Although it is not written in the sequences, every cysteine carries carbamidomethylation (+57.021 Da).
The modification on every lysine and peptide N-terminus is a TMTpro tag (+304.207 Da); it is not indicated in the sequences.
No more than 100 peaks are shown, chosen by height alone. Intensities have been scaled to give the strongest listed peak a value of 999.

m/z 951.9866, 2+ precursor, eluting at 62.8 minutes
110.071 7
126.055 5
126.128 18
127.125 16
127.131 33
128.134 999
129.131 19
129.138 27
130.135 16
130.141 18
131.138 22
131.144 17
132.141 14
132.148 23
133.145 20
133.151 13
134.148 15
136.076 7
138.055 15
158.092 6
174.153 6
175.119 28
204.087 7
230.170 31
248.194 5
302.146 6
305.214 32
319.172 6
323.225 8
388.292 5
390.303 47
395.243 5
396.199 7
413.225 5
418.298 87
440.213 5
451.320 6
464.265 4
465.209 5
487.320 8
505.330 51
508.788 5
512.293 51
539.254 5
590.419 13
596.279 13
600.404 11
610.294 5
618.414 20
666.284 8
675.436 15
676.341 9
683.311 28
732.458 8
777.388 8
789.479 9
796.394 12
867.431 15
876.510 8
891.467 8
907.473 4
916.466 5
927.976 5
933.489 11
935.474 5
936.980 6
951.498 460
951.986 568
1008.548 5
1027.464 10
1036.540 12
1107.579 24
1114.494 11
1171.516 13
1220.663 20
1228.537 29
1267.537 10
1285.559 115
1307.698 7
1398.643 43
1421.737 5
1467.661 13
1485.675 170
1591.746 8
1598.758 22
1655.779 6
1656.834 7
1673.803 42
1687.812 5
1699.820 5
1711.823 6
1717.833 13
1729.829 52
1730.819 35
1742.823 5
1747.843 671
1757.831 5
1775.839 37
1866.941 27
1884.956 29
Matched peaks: 175.119 y1+; 319.172 y3+; 539.254 y5+; 596.279 y6+; 683.311 y7+; 796.394 y8+; 867.431 y9+; 1027.464 y10+; 1114.494 y11+; 1171.516 y12+; 1228.537 y13+; 1285.559 y14+; 1398.643 y15+; 1485.675 y16+; 418.298 b1+; 505.330 b2+; 618.414 b3+; 675.436 b4+; 732.458 b5+; 789.479 b6+; 876.510 b7+; 1036.540 b8+; 1107.579 b9+; 1220.663 b10+; 1307.698 b11+; 1421.737 b13+; 158.092 y1-NH3+; 302.146 y3-NH3+; 465.209 y4-NH3+; 666.284 y7-NH3+; 1267.537 y14-H2O+; 1467.661 y16-H2O+; 487.320 b2-H2O+; 600.404 b3-H2O+; 390.303 a1+; 590.419 a3+; 1008.548 a8+; 951.986 parent++; 136.076 immonium Y; 305.214 intact tag; 126.128 tag reporter; 127.125 tag reporter; 127.131 tag reporter; 128.134 tag reporter; 129.131 tag reporter; 129.138 tag reporter; 130.135 tag reporter; 130.141 tag reporter; 131.138 tag reporter; 131.144 tag reporter; 132.141 tag reporter; 132.148 tag reporter; 133.145 tag reporter; 133.151 tag reporter; 134.148 tag reporter
Call: ISIGGGSCAISGGYGSR (high, 99%)
PTMs: only the fixed ones
Elemental formula: C73[13C]7H132N22[15N]2O27S
Calculated mass: 1901.9590 Da
Error: -0.2 ppm
Share of listed intensity explained: 62%
Backbone bonds with an ion: 15 of 16
Order not fixed by the main ion series: G15-S16

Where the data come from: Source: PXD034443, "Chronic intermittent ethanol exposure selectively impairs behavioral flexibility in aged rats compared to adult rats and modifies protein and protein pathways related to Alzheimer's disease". Sampled organism(s): Rattus norvegicus. Experimental condition: material: hippocampus; time: young adult (8 weeks old at start); tmt mix: ethanol gavage and water gavage rats; fraction: 10. enzyme=trypsin. MS/MS acquired on Q Exactive HF.